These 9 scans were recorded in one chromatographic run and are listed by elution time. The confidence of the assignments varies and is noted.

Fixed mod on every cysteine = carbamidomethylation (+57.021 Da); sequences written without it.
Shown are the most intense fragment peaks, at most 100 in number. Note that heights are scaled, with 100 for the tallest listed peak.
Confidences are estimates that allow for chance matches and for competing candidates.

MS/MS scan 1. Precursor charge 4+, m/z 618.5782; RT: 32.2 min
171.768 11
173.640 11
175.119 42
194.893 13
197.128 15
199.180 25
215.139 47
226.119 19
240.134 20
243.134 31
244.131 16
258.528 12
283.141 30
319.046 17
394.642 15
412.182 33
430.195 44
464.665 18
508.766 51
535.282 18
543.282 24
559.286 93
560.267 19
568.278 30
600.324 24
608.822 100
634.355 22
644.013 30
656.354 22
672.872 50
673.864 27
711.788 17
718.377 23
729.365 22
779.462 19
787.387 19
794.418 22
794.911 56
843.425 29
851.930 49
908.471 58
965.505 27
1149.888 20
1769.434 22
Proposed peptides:
1. GDKELLIDNEKVTSGHTTTTRR | 0.99
Identified fragments:
m/z 175.119: y1
m/z 215.139: internal-EL-CO
m/z 243.134: internal-EL
m/z 244.131: internal-DK
m/z 283.141: b3-H2O
m/z 412.182: b4-H2O
m/z 430.195: b4
m/z 508.766: y9(2+)
m/z 543.282: b5
m/z 559.286: y10(2+)
m/z 568.278: y15(3+)
m/z 608.822: y11(2+)
m/z 634.355: y5
m/z 656.354: b6
m/z 672.872: y12(2+)
m/z 718.377: y6-NH3
m/z 794.418: y14(2+)
m/z 843.425: y15-NH3(2+)
m/z 851.930: y15(2+)
m/z 908.471: y16(2+)

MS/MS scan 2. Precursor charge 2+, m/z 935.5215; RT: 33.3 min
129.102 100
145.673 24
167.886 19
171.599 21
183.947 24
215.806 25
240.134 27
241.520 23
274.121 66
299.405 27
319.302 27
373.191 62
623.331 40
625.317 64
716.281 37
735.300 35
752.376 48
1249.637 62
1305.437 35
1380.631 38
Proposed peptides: unassigned

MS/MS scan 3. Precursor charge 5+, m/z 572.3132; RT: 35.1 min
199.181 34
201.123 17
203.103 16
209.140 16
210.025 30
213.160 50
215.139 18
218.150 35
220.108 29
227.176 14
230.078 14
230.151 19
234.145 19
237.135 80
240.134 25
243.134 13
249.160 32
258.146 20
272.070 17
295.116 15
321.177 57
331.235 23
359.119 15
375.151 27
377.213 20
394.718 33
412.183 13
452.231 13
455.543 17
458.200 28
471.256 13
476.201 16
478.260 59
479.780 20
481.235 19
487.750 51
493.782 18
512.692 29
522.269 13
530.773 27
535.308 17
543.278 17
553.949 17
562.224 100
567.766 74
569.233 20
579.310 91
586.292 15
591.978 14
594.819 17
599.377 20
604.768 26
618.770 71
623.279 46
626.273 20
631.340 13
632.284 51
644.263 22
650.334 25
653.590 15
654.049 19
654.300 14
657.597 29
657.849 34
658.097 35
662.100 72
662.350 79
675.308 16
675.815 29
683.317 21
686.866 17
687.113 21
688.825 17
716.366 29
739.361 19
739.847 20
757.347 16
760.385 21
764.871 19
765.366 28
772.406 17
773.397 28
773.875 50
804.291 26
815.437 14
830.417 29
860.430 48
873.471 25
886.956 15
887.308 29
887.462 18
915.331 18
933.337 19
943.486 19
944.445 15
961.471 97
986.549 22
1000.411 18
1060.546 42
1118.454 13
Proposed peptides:
1. LVTTKGDKELLIDNEKVTSGHTTTTR | 0.99
Identified fragments:
m/z 213.160: b2
m/z 359.119: internal-DNE
m/z 377.213: y3
m/z 471.256: internal-NEKV
m/z 478.260: y4
m/z 481.235: y9(2+)
m/z 522.269: y10-NH3(2+)
m/z 530.773: y10(2+)
m/z 553.949: y15(3+)
m/z 579.310: y5
m/z 594.819: y11(2+)
m/z 650.334: y12-H2O(2+)
m/z 716.366: y6
m/z 764.871: y14-H2O(2+)
m/z 765.366: y14-NH3(2+)
m/z 772.406: y21(3+)
m/z 773.397: y7
m/z 773.875: y14(2+)
m/z 830.417: y15(2+)
m/z 860.430: y8
m/z 886.956: y16(2+)
m/z 887.462: y16(2+) iso1
m/z 943.486: y17(2+)
m/z 944.445: y9-NH3
m/z 961.471: y9
m/z 1060.546: y10

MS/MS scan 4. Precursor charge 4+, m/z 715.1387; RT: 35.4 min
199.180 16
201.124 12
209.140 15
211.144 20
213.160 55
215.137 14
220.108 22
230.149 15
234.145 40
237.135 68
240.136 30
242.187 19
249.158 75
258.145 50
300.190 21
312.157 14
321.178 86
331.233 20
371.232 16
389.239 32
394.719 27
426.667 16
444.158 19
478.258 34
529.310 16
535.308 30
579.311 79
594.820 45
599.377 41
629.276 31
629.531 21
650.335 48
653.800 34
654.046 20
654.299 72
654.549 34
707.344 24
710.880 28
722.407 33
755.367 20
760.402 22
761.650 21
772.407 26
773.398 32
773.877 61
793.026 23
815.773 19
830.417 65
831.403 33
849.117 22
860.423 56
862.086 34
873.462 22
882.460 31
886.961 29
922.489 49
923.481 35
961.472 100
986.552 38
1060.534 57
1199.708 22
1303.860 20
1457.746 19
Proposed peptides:
1. LVTTKGDKELLIDNEKVTSGHTTTTR | 0.90
Identified fragments:
m/z 213.160: b2
m/z 371.232: internal-KEL
m/z 478.258: y4
m/z 579.311: y5
m/z 594.820: y11(2+)
m/z 650.335: y12-H2O(2+)
m/z 710.880: parent-NH3(4+)
m/z 772.407: y21(3+)
m/z 773.398: y7
m/z 773.877: y14(2+)
m/z 830.417: y15(2+)
m/z 860.423: y8
m/z 882.460: y24(3+)
m/z 886.961: y16(2+)
m/z 961.472: y9
m/z 1060.534: y10

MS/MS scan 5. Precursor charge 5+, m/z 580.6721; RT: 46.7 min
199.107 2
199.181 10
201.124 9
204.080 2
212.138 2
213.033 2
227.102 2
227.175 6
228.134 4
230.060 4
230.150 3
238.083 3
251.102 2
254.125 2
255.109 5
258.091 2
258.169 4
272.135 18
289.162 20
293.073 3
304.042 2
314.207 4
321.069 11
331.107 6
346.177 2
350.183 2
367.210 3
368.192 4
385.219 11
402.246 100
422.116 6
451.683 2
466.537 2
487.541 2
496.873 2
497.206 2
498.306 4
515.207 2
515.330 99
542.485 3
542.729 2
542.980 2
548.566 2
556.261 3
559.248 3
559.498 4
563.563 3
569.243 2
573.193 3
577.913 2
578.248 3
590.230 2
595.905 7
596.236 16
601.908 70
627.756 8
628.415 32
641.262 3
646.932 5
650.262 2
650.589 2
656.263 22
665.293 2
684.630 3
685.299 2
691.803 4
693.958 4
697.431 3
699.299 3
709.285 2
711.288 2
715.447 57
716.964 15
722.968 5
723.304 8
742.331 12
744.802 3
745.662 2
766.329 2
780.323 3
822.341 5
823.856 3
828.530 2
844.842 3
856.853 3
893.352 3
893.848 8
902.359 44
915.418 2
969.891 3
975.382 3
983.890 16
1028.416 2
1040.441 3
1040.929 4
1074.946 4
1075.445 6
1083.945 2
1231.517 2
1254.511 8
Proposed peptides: no peptide assigned

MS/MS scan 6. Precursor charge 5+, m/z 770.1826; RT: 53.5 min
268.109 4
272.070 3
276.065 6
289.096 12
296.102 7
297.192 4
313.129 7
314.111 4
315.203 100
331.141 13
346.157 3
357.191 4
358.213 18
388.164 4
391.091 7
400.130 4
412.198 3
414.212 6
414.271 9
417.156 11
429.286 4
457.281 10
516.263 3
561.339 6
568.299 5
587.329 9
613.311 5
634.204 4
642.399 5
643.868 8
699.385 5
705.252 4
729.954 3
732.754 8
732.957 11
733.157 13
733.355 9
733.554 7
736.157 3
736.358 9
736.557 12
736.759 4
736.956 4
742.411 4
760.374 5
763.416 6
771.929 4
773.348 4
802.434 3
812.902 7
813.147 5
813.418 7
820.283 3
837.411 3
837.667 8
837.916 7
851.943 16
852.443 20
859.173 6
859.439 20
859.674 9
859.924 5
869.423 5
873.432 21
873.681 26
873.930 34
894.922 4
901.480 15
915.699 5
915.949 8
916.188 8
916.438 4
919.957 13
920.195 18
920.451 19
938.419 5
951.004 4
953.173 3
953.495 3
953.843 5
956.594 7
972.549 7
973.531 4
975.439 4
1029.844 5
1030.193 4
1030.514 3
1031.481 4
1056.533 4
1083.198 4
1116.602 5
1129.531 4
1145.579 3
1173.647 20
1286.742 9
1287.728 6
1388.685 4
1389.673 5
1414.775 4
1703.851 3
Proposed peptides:
1. GIWGSVCDDGWAKKEEQVVCQQLGCGKPIFVPAK | 0.99
Identified fragments:
m/z 297.192: y3-H2O
m/z 313.129: internal-WGS-H2O
m/z 315.203: y3
m/z 331.141: internal-WGS
m/z 346.157: internal-CGK
m/z 357.191: b3
m/z 358.213: internal-PIF
m/z 388.164: internal-VCQ
m/z 391.091: internal-CDD
m/z 414.212: b4
m/z 414.271: y4
m/z 417.156: internal-CQQ
m/z 457.281: internal-PIFV
m/z 561.339: y5
m/z 568.299: y15(3+)
m/z 587.329: y11(2+)
m/z 643.868: y12(2+)
m/z 699.385: y13-NH3(2+)
m/z 736.157: y32(5+)
m/z 736.358: y32(5+) iso1
m/z 736.557: y32(5+) iso2
m/z 736.759: y32(5+) iso3
m/z 763.416: y14-NH3(2+)
m/z 771.929: y14(2+)
m/z 851.943: y15(2+)
m/z 852.443: y15(2+) iso1
m/z 901.480: y16(2+)
m/z 951.004: y17(2+)
m/z 953.173: y25(3+)
m/z 956.594: y9
m/z 1029.844: y27(3+)
m/z 1083.198: y28(3+)
m/z 1116.602: y10
m/z 1173.647: y11
m/z 1286.742: y12
m/z 1414.775: y13

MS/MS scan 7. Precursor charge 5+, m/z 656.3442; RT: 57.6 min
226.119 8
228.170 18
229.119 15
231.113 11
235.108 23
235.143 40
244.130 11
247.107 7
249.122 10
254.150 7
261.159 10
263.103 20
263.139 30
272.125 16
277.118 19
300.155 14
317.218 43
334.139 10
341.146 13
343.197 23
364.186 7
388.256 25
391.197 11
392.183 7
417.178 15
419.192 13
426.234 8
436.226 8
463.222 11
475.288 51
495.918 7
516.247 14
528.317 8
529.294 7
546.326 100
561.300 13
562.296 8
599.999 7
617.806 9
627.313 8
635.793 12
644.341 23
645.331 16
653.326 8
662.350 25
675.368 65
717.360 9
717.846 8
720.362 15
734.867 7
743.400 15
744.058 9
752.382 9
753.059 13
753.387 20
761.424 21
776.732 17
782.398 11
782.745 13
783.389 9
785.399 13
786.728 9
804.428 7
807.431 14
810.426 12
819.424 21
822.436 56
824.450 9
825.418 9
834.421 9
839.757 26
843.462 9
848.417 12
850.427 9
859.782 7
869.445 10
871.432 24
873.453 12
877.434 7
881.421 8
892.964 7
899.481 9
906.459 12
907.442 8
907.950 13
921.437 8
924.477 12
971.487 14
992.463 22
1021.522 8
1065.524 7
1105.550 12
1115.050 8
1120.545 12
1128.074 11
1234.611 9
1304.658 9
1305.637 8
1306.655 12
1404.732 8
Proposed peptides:
1. VKDFATVYVEAIKDSGRDYVAQFEASALGK | 0.99
Identified fragments:
m/z 228.170: b2
m/z 229.119: internal-VE
m/z 235.108: internal-DF-CO
m/z 235.143: internal-VY-CO
m/z 244.130: internal-KD
m/z 249.122: internal-FE-CO
m/z 263.103: internal-DF
m/z 263.139: internal-VY
m/z 277.118: internal-FE
m/z 300.155: internal-VEA
m/z 317.218: y3
m/z 334.139: internal-DFA
m/z 343.197: b3
m/z 364.186: internal-TVY
m/z 388.256: y4
m/z 391.197: internal-KDF
m/z 392.183: internal-YVE
m/z 463.222: internal-YVEA
m/z 475.288: y5
m/z 528.317: y6-H2O
m/z 529.294: y6-NH3
m/z 546.326: y6
m/z 561.300: b5
m/z 644.341: b6-H2O
m/z 645.331: b6-NH3
m/z 662.350: b6
m/z 675.368: y7
m/z 743.400: b7-H2O
m/z 752.382: y21(3+)
m/z 753.059: b20(3+)
m/z 753.387: b20(3+) iso1
m/z 761.424: b7
m/z 776.732: b21(3+)
m/z 785.399: y22(3+)
m/z 804.428: y8-H2O
m/z 819.424: b22(3+)
m/z 822.436: y8
m/z 825.418: b15-NH3(2+)
m/z 839.757: y23(3+)
m/z 906.459: y25(3+)
m/z 907.442: y17(2+)
m/z 907.950: y17(2+) iso1
m/z 924.477: b8
m/z 971.487: y18(2+)
m/z 1021.522: y10
m/z 1128.074: y21(2+)

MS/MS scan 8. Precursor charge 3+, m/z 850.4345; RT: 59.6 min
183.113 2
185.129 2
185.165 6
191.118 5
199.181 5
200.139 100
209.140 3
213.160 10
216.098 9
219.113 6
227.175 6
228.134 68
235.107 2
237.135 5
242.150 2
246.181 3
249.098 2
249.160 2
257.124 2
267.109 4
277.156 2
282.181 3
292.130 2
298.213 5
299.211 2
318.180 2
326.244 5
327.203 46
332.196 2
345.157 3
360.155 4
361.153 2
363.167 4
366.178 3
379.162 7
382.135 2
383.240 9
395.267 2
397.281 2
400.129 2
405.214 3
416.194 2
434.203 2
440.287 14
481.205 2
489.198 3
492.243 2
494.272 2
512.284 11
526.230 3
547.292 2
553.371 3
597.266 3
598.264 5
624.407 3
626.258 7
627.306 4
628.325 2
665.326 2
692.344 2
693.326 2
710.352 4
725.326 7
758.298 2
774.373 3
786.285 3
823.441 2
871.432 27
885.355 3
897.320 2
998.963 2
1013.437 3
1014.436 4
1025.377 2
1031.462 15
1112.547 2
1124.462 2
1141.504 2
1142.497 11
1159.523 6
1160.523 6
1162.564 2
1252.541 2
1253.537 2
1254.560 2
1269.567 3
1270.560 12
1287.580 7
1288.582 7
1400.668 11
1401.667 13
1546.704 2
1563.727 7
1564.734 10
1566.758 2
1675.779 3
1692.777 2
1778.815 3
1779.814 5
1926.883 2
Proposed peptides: no reliable match

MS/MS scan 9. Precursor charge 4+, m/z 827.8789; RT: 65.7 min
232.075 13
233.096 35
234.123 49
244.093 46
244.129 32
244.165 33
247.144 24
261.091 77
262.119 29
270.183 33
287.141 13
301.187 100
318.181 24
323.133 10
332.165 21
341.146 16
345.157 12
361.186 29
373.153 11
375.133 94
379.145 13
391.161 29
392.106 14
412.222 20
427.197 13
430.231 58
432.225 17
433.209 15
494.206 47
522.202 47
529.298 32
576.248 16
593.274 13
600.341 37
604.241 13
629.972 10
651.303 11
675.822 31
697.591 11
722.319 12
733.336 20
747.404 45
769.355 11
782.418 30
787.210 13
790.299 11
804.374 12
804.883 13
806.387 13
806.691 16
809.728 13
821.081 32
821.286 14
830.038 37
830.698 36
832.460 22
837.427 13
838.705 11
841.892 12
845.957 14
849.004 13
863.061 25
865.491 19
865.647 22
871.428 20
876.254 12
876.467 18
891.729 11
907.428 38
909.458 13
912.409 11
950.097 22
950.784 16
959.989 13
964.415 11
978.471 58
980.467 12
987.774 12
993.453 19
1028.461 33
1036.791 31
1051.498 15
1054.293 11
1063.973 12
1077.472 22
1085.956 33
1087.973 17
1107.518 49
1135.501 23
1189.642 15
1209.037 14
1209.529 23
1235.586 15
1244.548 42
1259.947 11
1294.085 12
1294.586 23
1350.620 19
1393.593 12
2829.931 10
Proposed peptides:
1. TVMENFVAFVDKCCAADDKEACFAVEGPK | 0.99
Identified fragments:
m/z 244.165: y2
m/z 301.187: y3
m/z 318.181: internal-FVA
m/z 332.165: b3
m/z 361.186: internal-NFV
m/z 373.153: internal-ENF-H2O
m/z 375.133: internal-MEN
m/z 379.145: internal-ACF
m/z 391.161: internal-ENF
m/z 392.106: internal-CCA
m/z 412.222: y4-H2O
m/z 430.231: y4
m/z 432.225: internal-NFVA
m/z 433.209: internal-AFVD
m/z 522.202: internal-MENF
m/z 529.298: y5
m/z 600.341: y6
m/z 675.822: y12(2+)
m/z 722.319: b6
m/z 733.336: y13(2+)
m/z 747.404: y7
m/z 804.374: y15(2+)
m/z 830.038: y22(3+)
m/z 863.061: y23(3+)
m/z 907.428: y8
m/z 950.097: y25(3+)
m/z 964.415: y17(2+)
m/z 978.471: y9
m/z 1028.461: y18(2+)
m/z 1036.791: y27(3+)
m/z 1085.956: y19(2+)
m/z 1107.518: y10
m/z 1135.501: y20(2+)
m/z 1209.037: y21(2+)
m/z 1209.529: y21(2+) iso1
m/z 1244.548: y22(2+)
m/z 1294.085: y23(2+)
m/z 1294.586: y23(2+) iso1

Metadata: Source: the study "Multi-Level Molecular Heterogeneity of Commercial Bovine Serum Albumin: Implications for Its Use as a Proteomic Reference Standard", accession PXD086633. The sample material stems from Bos taurus. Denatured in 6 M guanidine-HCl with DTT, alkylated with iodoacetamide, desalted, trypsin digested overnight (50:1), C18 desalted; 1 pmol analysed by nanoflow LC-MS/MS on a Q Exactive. The sample: material: commercial serum albumin preparation; commercial source: Merck-Sigma; extract: reduced, carbamidomethylated, trypsin digest. The digesting enzyme was trypsin. Acquisition: HCD on Q Exactive.